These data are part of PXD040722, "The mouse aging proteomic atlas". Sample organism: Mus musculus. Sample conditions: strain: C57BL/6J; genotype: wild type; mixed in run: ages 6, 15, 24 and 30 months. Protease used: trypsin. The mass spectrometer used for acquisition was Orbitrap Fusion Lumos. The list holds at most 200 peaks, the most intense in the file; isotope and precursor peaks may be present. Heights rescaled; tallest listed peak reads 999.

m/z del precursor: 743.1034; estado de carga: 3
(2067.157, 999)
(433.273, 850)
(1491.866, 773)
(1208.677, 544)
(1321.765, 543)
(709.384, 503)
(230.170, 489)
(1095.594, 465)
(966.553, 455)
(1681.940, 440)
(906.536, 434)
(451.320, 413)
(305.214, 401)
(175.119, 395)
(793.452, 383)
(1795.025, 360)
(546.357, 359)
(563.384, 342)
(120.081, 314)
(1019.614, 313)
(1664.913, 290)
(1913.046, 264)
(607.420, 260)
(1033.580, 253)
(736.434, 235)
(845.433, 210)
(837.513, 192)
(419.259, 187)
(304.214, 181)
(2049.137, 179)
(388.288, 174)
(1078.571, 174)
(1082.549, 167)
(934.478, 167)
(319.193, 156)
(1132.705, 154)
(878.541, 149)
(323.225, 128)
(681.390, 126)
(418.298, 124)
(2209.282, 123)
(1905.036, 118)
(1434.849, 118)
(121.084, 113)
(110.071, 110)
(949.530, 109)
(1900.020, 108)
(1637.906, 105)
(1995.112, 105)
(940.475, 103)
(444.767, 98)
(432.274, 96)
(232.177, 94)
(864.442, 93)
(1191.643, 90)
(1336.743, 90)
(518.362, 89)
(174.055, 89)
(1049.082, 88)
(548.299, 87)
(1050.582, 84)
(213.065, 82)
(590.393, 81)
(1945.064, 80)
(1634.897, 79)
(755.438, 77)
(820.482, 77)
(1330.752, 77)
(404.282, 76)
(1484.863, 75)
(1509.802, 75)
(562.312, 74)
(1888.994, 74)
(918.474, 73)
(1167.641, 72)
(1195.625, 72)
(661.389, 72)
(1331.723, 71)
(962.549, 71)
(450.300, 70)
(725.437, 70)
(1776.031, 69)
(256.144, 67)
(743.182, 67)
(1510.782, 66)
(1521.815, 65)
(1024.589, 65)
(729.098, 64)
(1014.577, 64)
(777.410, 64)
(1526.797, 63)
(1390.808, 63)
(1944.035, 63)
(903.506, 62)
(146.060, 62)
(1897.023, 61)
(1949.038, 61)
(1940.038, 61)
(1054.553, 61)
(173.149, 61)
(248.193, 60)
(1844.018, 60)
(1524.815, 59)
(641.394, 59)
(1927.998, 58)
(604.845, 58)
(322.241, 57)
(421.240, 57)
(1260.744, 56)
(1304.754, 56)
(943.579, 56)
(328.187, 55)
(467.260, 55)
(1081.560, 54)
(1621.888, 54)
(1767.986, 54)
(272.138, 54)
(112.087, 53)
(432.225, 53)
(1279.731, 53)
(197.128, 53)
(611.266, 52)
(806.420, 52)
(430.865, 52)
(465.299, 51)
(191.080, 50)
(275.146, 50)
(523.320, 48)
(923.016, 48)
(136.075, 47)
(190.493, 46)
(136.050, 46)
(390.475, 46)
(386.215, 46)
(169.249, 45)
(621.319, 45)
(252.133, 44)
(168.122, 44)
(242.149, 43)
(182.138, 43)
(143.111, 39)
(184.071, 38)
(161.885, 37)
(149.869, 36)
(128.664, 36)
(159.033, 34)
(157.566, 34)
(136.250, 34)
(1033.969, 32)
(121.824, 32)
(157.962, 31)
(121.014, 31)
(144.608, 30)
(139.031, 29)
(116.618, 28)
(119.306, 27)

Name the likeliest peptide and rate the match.
[TMTpro]-QLW[Trp->Kynurenin]GLLIEETEK[TMTpro]R
Match confidence: 0.90

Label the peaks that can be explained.
112.087 immonium R-17, 175.119 y1, 304.214 y2^2, 305.214 intact tag, 419.259 y4^2, 433.273 b1, 518.362 a2, 546.357 b2, 548.299 y6^2, 590.393 y2-17, 604.845 y7^2, 607.420 y2, 661.389 y8^2, 736.434 b3, 793.452 b4, 820.482 y4-17, 837.513 y4, 878.541 a5, 906.536 b5, 949.530 y5-17, 966.553 y5, 1019.614 b6, 1078.571 y6-17, 1095.594 y6, 1132.705 b7, 1191.643 y7-17, 1208.677 y7, 1321.765 y8, 1434.849 y9, 1491.866 y10, 1664.913 y11-17, 1681.940 y11, 1795.025 y12

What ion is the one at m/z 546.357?
You are looking at b2 at m/z 546.357, which corresponds to the first 2 residues (QL), charge 1+.

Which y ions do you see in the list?
y1, y2, y4, y5, y6, y7, y8, y9, y10, y11 and y12.

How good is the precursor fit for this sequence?
Theory gives m/z 743.1029; the error is then +0.7 ppm.

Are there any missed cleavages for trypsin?
The number of missed sites is 1: after K12.